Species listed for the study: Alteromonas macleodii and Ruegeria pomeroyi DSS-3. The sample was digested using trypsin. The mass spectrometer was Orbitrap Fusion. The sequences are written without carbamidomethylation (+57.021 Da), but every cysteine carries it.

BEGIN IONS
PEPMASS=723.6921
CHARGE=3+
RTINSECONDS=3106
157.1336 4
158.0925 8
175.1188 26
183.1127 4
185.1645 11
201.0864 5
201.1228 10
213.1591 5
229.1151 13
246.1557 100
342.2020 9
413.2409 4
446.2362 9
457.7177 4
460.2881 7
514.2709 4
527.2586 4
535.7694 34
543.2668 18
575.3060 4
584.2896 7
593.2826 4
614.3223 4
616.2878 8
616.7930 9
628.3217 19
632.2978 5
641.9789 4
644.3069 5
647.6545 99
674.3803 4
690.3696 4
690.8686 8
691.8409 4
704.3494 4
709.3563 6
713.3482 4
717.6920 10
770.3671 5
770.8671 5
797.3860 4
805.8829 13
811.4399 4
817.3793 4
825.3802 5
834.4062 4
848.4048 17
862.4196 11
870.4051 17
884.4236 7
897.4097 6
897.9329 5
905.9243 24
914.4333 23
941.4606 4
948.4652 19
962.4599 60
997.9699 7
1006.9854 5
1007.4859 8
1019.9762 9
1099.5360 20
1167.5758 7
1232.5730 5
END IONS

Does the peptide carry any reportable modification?
No, none.

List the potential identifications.
LDIAEANRTDRPGQGEAEAR
Match confidence: almost certain, 99%

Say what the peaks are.
- 158.0925: y1-NH3
- 175.1188: y1
- 201.0864: internal-AE
- 201.1228: a2
- 229.1151: b2
- 246.1557: y2
- 342.2020: b3
- 413.2409: b4
- 446.2362: y4
- 457.7177: y9++
- 527.2586: y10-NH3++
- 535.7694: y10++
- 593.2826: y11++
- 628.3217: b11++
- 632.2978: y6
- 647.6545: y18+++
- 709.3563: b7-H2O
- 713.3482: y13-NH3++
- 717.6920: precursor-H2O+++
- 770.3671: y14-NH3++
- 770.8671: y14-NH3++ isotope
- 805.8829: y15-NH3++
- 817.3793: y8
- 862.4196: b16++
- 870.4051: y16-NH3++
- 897.4097: y9-NH3
- 897.9329: b17++
- 905.9243: y17-NH3++
- 914.4333: y9
- 962.4599: b18++
- 997.9699: b19++
- 1019.9762: y19-NH3++
- 1099.5360: b10